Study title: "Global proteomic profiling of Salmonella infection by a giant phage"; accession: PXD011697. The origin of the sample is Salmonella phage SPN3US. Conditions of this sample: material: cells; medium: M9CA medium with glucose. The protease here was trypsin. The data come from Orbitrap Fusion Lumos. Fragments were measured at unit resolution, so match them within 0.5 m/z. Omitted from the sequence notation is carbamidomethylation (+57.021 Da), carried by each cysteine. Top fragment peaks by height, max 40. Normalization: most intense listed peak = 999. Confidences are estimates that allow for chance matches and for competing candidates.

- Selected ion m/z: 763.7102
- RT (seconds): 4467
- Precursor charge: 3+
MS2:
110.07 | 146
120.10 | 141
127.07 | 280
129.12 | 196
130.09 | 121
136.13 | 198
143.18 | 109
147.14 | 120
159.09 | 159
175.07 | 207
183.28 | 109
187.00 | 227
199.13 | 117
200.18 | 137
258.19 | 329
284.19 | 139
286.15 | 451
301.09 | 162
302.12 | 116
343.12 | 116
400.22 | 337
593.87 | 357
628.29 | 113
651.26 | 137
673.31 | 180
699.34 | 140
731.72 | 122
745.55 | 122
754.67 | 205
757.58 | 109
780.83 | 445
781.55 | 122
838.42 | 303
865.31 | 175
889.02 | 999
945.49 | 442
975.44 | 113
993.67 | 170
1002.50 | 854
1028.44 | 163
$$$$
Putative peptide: VWNITDGSDDERIDAAIAATR
Conf.: 99%
Precursor mass error: +2.4 ppm; Precursor neutral mass: 2288.109 Da; Residues whose order the peaks leave open: V1-W2, G7-D9, E11-D14, A15-T20
Matched peaks: immonium W at 159.09; y1 at 175.07; a2 at 258.19; b2 at 286.15; b3 at 400.22; y11++ at 593.87; y12++ at 651.26; y7 at 673.31; y15++ at 780.83; y16++ at 838.42; y17++ at 889.02; y18++ at 945.49; y19-H2O++ at 993.67; y19++ at 1002.50